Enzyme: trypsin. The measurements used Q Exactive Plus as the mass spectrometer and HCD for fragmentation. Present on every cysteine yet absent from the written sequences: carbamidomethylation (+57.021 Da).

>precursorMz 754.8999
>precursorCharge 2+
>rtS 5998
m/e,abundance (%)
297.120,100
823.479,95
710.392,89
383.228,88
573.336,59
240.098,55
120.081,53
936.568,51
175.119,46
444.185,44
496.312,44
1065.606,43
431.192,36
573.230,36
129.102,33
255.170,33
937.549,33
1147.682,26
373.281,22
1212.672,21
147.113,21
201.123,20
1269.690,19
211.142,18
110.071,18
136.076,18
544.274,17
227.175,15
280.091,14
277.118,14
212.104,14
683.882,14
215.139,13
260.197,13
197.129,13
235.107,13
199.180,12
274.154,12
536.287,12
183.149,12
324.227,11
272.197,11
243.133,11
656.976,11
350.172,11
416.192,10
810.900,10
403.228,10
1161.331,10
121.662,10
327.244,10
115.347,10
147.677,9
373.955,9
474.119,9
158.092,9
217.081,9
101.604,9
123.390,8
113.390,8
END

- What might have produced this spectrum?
  [Formyl]-NPGFEIIHGLLDR
Assignment confidence: 85%

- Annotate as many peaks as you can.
  110.071 imm. H | 120.081 imm. F | 158.092 y1-17 | 175.119 y1 | 199.180 internal II-28 | 212.104 a2 | 215.139 internal EI-28 | 227.175 internal II | 240.098 b2 | 243.133 internal EI | 277.118 internal FE | 280.091 b3-17 | 297.120 b3 | 403.228 y3 | 416.192 a4 | 431.192 internal PGFE | 444.185 b4 | 544.274 internal PGFEI | 573.230 b5 | 573.336 y5 | 683.882 y12^2 | 710.392 y6 | 823.479 y7 | 936.568 y8 | 1065.606 y9 | 1212.672 y10 | 1269.690 y11

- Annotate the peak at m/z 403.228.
  The ion y3 accounts for m/z 403.228: the last 3 residues (LDR), charge 1+.

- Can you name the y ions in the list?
  y1, y3, y5, y6, y7, y8, y9, y10, y11 and y12.

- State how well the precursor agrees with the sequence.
  Computed m/z 754.8964, giving +4.6 ppm error.

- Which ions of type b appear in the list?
  b2, b3, b4 and b5.